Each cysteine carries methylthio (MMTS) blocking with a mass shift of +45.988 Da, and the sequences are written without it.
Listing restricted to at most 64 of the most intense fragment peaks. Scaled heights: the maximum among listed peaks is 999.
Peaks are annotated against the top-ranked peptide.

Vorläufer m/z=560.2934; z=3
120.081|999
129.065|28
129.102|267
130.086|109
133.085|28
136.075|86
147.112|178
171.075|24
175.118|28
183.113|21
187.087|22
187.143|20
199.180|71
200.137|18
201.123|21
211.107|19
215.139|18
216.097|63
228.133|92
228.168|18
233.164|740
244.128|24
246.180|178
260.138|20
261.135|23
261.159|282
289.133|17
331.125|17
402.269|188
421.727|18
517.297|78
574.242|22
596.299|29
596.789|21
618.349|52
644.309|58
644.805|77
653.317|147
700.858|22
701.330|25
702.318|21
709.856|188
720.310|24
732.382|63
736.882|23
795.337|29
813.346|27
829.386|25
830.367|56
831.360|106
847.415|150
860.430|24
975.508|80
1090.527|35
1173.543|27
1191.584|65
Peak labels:
* 147.112 = y1
* 246.180 = y2
* 402.269 = y4
* 517.297 = y5
* 618.349 = y6
* 732.382 = y7
* 847.415 = y8
* 975.508 = y9
* 1090.527 = y10
* 1191.584 = y11
* 596.299 = y11²⁺
* 653.317 = y12²⁺
* 709.856 = y13²⁺
* 261.159 = b2
* 129.102 = y1-H2O
* 130.086 = y1-NH3
* 228.168 = y2-H2O
* 644.309 = y12-H2O²⁺
* 644.805 = y12-NH3²⁺
* 700.858 = y13-H2O²⁺
* 233.164 = a2
* 200.137 = IN-CO internal
* 216.097 = NT internal
* 228.133 = IN internal
* 244.128 = DK internal
* 331.125 = NTD internal
* 120.081 = Imm-F
Best match: FLINTDKDNTN(+0.98)GVVK 0.99
Modified residues: deamidation on N11
Calculated monoisotopic mass: 1677.8574 Da
Mass error: +0.6 ppm
Cleavages seen: 12 of 14
Protein match: Ribosome biogenesis protein MAK21 (MAK21, Q12176)
Measured neutral mass: 1677.858 Da
Order not fixed by the main ion series: F1-L2, G12-V13

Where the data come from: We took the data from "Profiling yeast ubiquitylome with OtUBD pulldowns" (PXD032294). Species sampled: Saccharomyces cerevisiae. The sample: material: whole cell lysate, affinity pulldown eluate; medium: YPD; time: mid-exponential phase. The peptides come from proteins digested with trypsin. Acquisition instrument: Q Exactive.